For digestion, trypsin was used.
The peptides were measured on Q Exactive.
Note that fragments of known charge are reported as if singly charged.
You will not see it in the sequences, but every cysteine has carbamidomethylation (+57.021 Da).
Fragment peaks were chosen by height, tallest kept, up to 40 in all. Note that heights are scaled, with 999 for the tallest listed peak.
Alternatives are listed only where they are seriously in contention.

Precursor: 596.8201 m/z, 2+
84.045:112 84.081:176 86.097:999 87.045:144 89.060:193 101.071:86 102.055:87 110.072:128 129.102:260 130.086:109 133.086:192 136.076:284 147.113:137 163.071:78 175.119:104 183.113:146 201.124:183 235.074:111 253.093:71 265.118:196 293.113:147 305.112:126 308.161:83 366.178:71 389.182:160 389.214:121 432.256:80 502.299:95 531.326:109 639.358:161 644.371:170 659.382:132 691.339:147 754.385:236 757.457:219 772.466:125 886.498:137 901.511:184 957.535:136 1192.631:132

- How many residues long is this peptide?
  Peptide length = 10 residues.

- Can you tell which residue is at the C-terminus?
  Lysine [K].

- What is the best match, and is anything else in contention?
  (pyro)-QTLIDHLNQK [high, 99%]

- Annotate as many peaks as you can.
  84.045  a1
84.081  K-NH3 immonium
86.097  L/I immonium
101.071  Q immonium
110.072  H immonium
129.102  y1-H2O
130.086  y1-NH3
147.113  y1
308.161  b3-H2O
366.178  int(IDH)
389.214  y3
502.299  y4
639.358  y5
691.339  b6
754.385  y6
1192.631  precursor